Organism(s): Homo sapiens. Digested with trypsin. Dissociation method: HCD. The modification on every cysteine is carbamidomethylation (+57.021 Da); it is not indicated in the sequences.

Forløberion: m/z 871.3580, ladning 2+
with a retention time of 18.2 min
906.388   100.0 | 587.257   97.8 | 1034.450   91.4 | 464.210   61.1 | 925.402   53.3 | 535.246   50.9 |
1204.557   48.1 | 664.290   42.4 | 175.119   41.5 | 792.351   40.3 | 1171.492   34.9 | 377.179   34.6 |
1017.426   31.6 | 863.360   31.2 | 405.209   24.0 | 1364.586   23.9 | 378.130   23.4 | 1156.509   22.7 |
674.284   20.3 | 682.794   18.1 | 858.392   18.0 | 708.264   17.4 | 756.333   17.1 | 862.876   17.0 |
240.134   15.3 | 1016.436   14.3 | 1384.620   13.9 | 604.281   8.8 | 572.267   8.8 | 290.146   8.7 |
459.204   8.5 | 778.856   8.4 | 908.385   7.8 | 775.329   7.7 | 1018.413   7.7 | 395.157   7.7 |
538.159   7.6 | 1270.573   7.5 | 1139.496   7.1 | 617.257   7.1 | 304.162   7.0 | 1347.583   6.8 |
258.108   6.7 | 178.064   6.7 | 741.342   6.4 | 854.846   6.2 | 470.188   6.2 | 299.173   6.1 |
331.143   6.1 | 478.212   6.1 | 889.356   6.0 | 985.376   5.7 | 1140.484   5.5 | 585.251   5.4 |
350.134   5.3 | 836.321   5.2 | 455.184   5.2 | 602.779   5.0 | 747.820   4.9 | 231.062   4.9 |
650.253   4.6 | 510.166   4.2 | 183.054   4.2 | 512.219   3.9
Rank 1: DDFCK[Acetyl]QNQEASSDR, near certain
Precursor mass error: +0.3 ppm
Matched intensity: 62%
Cleavages seen: 12 of 13
Neutral mass: 1740.701 Da
Marked peaks:
| m/z | ion |
|---|---|
| 175.119 | y1 |
| 290.146 | y2 |
| 377.179 | y3 |
| 464.210 | y4 |
| 535.246 | y5 |
| 664.290 | y6 |
| 792.351 | y7 |
| 906.388 | y8 |
| 1034.450 | y9 |
| 1204.557 | y10 |
| 602.779 | y10(2+) |
| 1364.586 | y11 |
| 682.794 | y11(2+) |
| 756.333 | y12(2+) |
| 231.062 | b2 |
| 378.130 | b3 |
| 538.159 | b4 |
| 708.264 | b5 |
| 836.321 | b6 |
| 775.329 | y7-17 |
| 889.356 | y8-17 |
| 1016.436 | y9-18 |
| 1017.426 | y9-17 |
| 674.284 | y11-17(2+) |
| 747.820 | y12-17(2+) |
| 350.134 | a3 |
| 510.166 | a4 |
| 258.108 | internal-QE |
| 299.173 | internal-K[Acetyl]Q |
| 331.143 | internal-CK[Acetyl] |
| 459.204 | internal-CK[Acetyl]Q |
| 478.212 | internal-FCK[Acetyl] |